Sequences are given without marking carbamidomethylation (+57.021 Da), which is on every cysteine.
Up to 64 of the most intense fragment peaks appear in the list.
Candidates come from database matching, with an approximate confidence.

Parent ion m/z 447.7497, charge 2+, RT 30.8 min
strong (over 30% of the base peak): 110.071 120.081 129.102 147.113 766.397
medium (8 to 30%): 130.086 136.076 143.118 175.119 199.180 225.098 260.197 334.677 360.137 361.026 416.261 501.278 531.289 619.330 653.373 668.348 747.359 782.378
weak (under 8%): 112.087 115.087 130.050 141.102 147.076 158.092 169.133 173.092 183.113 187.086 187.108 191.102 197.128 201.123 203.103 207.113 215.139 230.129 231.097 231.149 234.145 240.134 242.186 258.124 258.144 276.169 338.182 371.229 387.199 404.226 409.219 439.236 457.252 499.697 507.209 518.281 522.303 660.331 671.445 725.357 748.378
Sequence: KFTEELK, 0.98
PTMs: none
Molecular formula: C41H67N9O13
Calculated mass: 893.4858 Da
Precursor mass error: -1.1 ppm
Precursor neutral mass: 893.485 Da
Cleavage: one end was not made by the enzyme
Order taken from the database: none
Fragment matches: 147.113 [y(1)] | 260.197 [y(2)] | 518.281 [y(4)] | 619.330 [y(5)] | 766.397 [y(6)] | 276.169 [b(2)] | 129.102 [y(1)-18] | 130.086 [y(1)-17] | 242.186 [y(2)-18] | 371.229 [y(3)-18] | 439.236 [precursor-17^2+] | 360.137 [int TEE] | 507.209 [int FTEE] | 120.081 [Imm-F]

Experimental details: Derived from Bos taurus. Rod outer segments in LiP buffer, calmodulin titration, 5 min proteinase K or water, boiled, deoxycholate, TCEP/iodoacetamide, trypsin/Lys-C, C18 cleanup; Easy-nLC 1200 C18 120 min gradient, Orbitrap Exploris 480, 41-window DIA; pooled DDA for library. The sample: material: rod outer segment membranes. Cleavage enzyme: trypsin. Instrument and fragmentation method: Orbitrap Exploris 480, HCD.